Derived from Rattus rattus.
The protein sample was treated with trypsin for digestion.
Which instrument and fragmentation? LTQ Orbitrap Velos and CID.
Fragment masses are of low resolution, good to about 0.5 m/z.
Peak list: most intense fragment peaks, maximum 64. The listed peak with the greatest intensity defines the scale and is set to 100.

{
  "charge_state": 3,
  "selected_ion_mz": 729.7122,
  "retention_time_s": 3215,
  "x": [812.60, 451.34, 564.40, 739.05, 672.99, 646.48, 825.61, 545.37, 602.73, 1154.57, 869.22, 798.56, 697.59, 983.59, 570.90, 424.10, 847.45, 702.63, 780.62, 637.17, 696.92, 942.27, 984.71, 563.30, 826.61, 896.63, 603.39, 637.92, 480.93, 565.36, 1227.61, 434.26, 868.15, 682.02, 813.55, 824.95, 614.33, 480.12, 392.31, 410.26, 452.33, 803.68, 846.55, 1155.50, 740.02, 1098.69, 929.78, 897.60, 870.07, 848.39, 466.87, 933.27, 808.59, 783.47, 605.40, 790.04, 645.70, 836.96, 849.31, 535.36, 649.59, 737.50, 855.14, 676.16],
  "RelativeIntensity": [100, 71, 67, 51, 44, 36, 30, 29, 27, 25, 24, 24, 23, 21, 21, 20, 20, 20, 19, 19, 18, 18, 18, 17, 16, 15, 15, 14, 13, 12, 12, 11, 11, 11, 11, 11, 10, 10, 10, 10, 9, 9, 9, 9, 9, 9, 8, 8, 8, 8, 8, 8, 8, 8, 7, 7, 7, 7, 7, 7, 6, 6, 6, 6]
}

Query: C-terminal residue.
K (lysine).

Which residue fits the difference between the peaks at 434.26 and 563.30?
Spacing 129.04 -> glutamate (E), residue mass 129.04.

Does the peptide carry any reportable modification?
Yes; an iTRAQ 8-plex tag on the N-terminus, oxidation on M3 and an iTRAQ 8-plex tag on K13.

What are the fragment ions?
y1	451.34
y2	564.40
y4	825.61
y5	896.63
y6	983.59
y7	1098.69
y8	1227.61
y8^2	614.33
b1	434.26
b2	563.30
b4	847.45
b5^2	480.93
b7^2	602.73
b8^2	646.48
b9^2	682.02
b10^2	739.05
b11^2	812.60
y4-NH3	808.59
y8-H2O^2	605.40
b9-H2O^2	672.99
a2	535.36
b6^2 or b2-H2O	545.37
b12^2 or y12-NH3^2	869.22
y1+i	452.33
y2+i	565.36
y4+i	826.61
b4+i	848.39
y5+i	897.60

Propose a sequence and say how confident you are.
(+304.21)-EEM(+15.99)HLEDSANFIK(+304.21)
Est. probability: 98%
Other candidates: none

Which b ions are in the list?
b1, b2, b4, b5, b7, b8, b9, b10 and b11.

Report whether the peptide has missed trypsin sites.
No site was missed.